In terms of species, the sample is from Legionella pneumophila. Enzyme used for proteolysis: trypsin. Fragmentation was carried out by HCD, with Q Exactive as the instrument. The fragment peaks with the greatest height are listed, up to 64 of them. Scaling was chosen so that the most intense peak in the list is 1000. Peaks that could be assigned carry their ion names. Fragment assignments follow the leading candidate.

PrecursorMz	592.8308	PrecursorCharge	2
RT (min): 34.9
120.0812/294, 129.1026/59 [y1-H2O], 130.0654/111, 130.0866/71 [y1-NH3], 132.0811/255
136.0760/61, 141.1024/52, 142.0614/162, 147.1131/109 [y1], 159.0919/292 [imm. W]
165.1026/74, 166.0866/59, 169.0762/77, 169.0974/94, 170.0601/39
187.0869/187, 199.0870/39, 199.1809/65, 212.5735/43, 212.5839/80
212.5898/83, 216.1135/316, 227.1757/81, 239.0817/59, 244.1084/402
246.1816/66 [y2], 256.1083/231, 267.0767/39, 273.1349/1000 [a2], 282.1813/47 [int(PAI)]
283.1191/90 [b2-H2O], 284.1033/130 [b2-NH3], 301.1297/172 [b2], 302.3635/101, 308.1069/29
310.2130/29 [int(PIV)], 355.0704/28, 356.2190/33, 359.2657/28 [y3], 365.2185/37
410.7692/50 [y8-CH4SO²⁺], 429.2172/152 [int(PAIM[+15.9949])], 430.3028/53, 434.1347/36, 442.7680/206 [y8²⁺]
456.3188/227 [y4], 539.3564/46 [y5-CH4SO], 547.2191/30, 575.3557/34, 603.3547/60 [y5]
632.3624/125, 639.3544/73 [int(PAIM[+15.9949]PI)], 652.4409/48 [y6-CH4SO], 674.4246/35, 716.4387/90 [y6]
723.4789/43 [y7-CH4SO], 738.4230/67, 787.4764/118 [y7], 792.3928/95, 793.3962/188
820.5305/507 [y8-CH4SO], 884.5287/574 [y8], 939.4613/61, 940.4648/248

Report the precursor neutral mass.
The m/z less the proton mass (1.00728), all multiplied by 2, is 1183.647 Da.

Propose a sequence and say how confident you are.
NWPAIM[+15.9949]PIVK
Reliability: confident, 99%

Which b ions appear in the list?
b2.